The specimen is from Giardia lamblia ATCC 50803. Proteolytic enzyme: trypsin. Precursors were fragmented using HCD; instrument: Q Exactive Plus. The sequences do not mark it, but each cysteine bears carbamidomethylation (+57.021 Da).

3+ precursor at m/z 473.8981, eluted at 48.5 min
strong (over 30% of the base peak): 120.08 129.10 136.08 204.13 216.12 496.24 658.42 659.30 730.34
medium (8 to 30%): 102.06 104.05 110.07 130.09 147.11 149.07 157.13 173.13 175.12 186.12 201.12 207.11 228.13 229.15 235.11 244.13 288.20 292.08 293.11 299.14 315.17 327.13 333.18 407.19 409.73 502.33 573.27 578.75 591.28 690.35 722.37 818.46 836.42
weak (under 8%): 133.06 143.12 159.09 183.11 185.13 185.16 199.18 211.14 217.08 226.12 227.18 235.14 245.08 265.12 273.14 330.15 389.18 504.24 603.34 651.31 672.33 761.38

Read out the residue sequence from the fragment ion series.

For the precursor at m/z 473.8981 in charge state 3+, the neutral mass is 1418.672 Da.

The y series goes from the C-terminus, and its starting value is water plus a proton (19.018):
y1 147.11: +128.09 = K
y2 204.13: +57.02 = G
y3 333.18: +129.05 = E
y4 496.24: +163.06 = Y
y5 659.30: +163.06 = Y
y6 730.34: +71.04 = A
From: last y ion; to: whole peptide (MH+); difference: 689.34 = an unresolved gap

b series, read from the N-terminus, beginning at a proton (1.007):
b2 244.13: +243.12 = tentatively D + K, or R + S, order unknown
b3 407.19: +163.06 = Y
b4 504.24: +97.05 = P
b5 591.28: +87.04 = S
b6 690.35: +99.07 = V
b7 761.38: +71.03 = A

These singly charged ions give only part of the sequence: {243.12}YPSVAYYEGK.

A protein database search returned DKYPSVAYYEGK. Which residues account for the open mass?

243.12: DK, 243.122 by calculation
The whole peptide comes to 1418.672 Da, against 1418.672 measured.

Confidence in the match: high
Peak identities: y(1) (147.11) | y(2) (204.13) | y(3) (333.18) | y(4) (496.24) | y(5) (659.30) | y(6) (730.34) | b(2) (244.13) | b(3) (407.19) | b(4) (504.24) | b(5) (591.28) | b(6) (690.35) | b(7) (761.38) | y(1)-H2O (129.10) | y(1)-NH3 (130.09) | y(2)-H2O (186.12) | y(3)-H2O (315.17) | b(2)-H2O (226.12) | b(3)-H2O (389.18) | b(5)-H2O (573.27) | b(6)-H2O (672.33) | int(AY-CO) (207.11) | int(AY) (235.11) | int(YE-CO) (265.12) | int(YE) (293.11) | int(YY-CO) (299.14) | int(YY) (327.13) | E immonium (102.06) | Y immonium (136.08)